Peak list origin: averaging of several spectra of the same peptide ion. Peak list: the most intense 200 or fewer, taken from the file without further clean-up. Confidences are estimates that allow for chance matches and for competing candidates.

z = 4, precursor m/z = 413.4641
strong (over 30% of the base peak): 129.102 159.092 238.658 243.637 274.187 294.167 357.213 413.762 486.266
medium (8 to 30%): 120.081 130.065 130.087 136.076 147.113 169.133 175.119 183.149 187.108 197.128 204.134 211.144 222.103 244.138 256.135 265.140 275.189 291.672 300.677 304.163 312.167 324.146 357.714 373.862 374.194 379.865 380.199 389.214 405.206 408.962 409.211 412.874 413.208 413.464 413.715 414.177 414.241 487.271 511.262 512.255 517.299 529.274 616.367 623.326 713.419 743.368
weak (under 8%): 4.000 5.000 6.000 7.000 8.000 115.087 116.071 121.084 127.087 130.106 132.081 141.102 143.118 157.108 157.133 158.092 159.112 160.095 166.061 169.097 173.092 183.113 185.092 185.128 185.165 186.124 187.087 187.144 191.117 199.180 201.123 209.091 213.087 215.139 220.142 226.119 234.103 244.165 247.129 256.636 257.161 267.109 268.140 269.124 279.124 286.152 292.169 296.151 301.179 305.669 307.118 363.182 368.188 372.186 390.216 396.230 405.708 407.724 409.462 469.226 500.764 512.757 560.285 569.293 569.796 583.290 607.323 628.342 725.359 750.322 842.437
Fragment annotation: y1 +R 175.119, y2 +V 274.187, y3 +D 389.214, y4 +P 486.266, y4²⁺ 243.637, y5 +H 623.326, y5²⁺ 312.167, y6²⁺ +W 405.206, y8²⁺ +DV 512.255, b2 +ER 286.152, b4 +KD 529.274, b4²⁺ 265.140, b5 +V 628.342, b6 +D 743.368, b6²⁺ 372.186, b7 +V 842.437, b9²⁺ +WH 583.290, y1-H2O 157.108, y1-NH3 158.092, y2-NH3 257.161, b2-H2O 268.140, b2-NH3 269.124, b4-H2O 511.262, b4-H2O²⁺ 256.135, b5-H2O²⁺ 305.669, b6-H2O 725.359, b6-H2O²⁺ 363.182, parent-H2O⁴⁺ 408.962, parent-NH3⁴⁺ 409.211, parent⁴⁺ 413.464, int(PD-CO) 185.092, int(PD) 213.087, int(WH-CO) 296.151, int(WH) 324.146, W immonium 159.092, W immonium 13C 160.095, y4²⁺ 13C 244.138, b4-H2O²⁺ 13C 256.636, y2 13C 275.189, y3 13C 390.216, y6²⁺ 13C 405.708, parent-NH3⁴⁺ 13C 409.462, parent⁴⁺ 13C 413.715, y4 13C 487.271, y8²⁺ 13C 512.757
Candidate: ERKDVDVWHPDVR - 99%
Modified residues: none
Chemical formula: C72H111N23O22
Calculated mass: 1649.8274 Da
Bond coverage: 10 of 12
Species: Escherichia coli

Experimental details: The biological material was derived from Escherichia coli. Fragmentation mode: HCD.